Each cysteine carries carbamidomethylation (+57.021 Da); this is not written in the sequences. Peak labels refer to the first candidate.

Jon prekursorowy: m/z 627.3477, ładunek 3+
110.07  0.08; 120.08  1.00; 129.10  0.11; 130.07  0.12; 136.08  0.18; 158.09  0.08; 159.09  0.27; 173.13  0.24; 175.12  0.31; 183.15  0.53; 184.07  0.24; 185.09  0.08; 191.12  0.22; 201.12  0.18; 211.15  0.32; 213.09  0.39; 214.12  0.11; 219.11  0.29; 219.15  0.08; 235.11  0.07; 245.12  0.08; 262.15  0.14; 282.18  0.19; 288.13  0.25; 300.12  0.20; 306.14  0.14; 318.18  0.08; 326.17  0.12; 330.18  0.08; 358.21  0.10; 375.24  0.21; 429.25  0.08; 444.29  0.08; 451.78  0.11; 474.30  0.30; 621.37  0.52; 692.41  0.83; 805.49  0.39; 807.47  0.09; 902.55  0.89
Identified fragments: [(175.12, "y1 +R"), (262.15, "y2 +S"), (375.24, "y3 +L"), (474.30, "y4 +V"), (621.37, "y5 +F"), (692.41, "y6 +A"), (805.49, "y7 +L"), (902.55, "y8 +P"), (451.78, "y8 2+"), (219.11, "b2 +FA"), (306.14, "b3 +S"), (158.09, "y1-NH3"), (245.12, "y2-NH3"), (358.21, "y3-NH3"), (288.13, "b3-H2O"), (191.12, "a2"), (173.13, "int SL-CO"), (183.15, "int IP-CO"), (185.09, "int SP"), (201.12, "int SL"), (211.15, "int IP"), (213.09, "int PD"), (235.11, "int FS"), (282.18, "int PLA"), (300.12, "int SPD"), (318.18, "int AFV"), (326.17, "int PDI"), (429.25, "int PLAF"), (120.08, "imm F")]
Sequences that fit:
1. FASLFSPDIPLAFVLSR [high]
Modified residues: none; Molecular formula: C91H138N20O23; Precursor mass error: -1.6 ppm; Share of listed intensity explained: 85%; Bonds covered: 10 of 16; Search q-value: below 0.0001; From protein: RNA helicase (NCU06371, Q7S9T5); Residues: 551-567; Protein's organism: Neurospora crassa; Measured neutral mass: 1879.021 Da; Order not fixed by the main ion series: F1-A2, L4-I9

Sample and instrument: Material from Neurospora crassa was analysed. Conditions of this sample: strain: FGSC 2489; genotype: wild type; medium: Vogel's salts, pre-grown on 2% sucrose; treatment: D-galacturonic acid + L-rhamnose; dose: 1 mM each; time: 2 minute. Digestion of the proteins employed trypsin. The instrument was Q Exactive.